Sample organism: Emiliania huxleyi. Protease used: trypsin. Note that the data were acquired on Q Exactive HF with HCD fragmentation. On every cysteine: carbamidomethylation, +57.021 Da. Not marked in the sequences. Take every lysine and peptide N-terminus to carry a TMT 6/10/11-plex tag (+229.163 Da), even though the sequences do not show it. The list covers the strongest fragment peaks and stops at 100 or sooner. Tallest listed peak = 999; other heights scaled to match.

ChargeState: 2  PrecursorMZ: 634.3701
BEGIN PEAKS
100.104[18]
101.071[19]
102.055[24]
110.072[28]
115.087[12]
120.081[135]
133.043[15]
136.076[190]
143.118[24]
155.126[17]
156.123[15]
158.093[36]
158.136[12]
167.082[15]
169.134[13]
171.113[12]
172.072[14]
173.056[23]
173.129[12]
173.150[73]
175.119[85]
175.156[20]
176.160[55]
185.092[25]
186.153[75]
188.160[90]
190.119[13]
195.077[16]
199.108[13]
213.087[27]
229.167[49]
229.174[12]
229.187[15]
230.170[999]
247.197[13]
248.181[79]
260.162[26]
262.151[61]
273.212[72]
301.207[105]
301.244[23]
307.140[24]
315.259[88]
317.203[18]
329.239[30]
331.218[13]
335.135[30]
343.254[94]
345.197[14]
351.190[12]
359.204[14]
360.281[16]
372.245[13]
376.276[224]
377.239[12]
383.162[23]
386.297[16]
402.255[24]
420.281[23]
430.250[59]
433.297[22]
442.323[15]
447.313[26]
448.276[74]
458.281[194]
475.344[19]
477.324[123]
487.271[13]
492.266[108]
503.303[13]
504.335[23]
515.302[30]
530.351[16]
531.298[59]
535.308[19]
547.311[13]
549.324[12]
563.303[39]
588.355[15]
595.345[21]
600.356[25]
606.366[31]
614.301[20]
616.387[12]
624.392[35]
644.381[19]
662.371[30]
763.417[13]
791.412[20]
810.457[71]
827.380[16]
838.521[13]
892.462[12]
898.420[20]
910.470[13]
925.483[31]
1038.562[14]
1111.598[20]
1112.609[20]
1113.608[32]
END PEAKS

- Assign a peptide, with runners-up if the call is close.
  LDGFETK - confident, 99%

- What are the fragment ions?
  102.055 [immonium E]; 120.081 [immonium F]; 230.170 [intact tag]; 315.259 [a1]; 343.254 [b1]; 376.276 [y1]; 458.281 [b2]; 477.324 [y2]; 515.302 [b3]; 588.355 [y3-H2O]; 606.366 [y3]; 662.371 [b4]; 763.417 [a5]; 791.412 [b5]; 810.457 [y5]; 892.462 [b6]; 925.483 [y6]

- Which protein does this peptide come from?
  Polyketide synthase (PKS7, R1D509), residues 16490 to 16496.

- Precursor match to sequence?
  A theoretical m/z of 634.3686 puts the error at +2.4 ppm.

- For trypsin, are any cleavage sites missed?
  Zero.